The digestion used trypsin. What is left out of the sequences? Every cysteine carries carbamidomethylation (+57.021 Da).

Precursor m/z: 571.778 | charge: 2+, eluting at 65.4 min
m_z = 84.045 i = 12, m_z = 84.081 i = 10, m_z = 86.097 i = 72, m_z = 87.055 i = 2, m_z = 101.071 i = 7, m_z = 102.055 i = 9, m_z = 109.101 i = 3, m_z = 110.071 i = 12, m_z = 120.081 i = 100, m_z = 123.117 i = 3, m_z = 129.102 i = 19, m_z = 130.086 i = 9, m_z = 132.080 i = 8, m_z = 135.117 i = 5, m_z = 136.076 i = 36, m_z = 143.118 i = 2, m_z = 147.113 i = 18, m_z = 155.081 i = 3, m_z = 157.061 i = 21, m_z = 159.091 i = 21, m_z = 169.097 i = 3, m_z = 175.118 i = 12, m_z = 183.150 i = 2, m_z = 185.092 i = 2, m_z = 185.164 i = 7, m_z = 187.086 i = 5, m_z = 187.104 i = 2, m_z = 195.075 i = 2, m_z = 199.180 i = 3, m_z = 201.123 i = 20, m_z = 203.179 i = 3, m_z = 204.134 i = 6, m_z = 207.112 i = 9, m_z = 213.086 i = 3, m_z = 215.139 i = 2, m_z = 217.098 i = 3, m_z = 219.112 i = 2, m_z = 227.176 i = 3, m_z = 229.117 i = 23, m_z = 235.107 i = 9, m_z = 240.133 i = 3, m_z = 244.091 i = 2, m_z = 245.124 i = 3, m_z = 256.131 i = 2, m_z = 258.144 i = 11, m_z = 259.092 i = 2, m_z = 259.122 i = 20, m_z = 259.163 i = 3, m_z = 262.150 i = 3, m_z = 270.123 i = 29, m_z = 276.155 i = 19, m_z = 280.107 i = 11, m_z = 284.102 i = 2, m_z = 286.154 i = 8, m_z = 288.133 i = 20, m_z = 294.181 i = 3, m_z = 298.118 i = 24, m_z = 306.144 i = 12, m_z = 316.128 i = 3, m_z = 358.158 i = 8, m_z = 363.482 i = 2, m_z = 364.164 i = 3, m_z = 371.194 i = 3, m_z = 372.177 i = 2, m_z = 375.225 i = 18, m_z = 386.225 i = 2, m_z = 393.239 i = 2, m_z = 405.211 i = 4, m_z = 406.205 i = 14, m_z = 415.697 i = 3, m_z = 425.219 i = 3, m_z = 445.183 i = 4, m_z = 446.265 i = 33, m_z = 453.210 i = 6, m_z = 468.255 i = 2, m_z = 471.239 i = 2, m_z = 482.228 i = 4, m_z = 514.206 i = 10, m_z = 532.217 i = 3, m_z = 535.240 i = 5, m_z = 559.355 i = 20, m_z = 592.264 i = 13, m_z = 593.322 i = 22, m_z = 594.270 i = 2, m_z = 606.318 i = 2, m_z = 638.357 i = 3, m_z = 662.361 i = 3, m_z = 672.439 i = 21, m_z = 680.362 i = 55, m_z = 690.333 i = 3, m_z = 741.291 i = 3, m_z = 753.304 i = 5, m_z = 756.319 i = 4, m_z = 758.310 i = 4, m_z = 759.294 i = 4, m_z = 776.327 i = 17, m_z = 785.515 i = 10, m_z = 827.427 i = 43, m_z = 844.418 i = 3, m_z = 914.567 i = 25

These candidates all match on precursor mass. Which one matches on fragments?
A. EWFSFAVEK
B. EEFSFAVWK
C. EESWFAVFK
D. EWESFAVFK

Final answer: A, EWFSFAVEK. How many b and y ions match? 8 for A, 2 for B, 3 for C and 4 for D.

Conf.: secure
Assignments: 84.045 -> immonium E-H2O, 84.081 -> immonium K-NH3, 102.055 -> a1, 120.081 -> immonium F, 129.102 -> y1-H2O, 130.086 -> y1-NH3, 147.113 -> y1, 159.091 -> immonium W, 258.144 -> y2-H2O, 276.155 -> y2, 288.133 -> a2, 298.118 -> b2-H2O, 306.144 -> int. SFA, 316.128 -> b2, 375.225 -> y3, 405.211 -> y7-H2O²⁺, 445.183 -> b3-H2O, 446.265 -> y4, 453.210 -> int. FSFA, 532.217 -> b4-H2O, 593.322 -> y5, 662.361 -> y6-H2O, 680.362 -> y6, 827.427 -> y7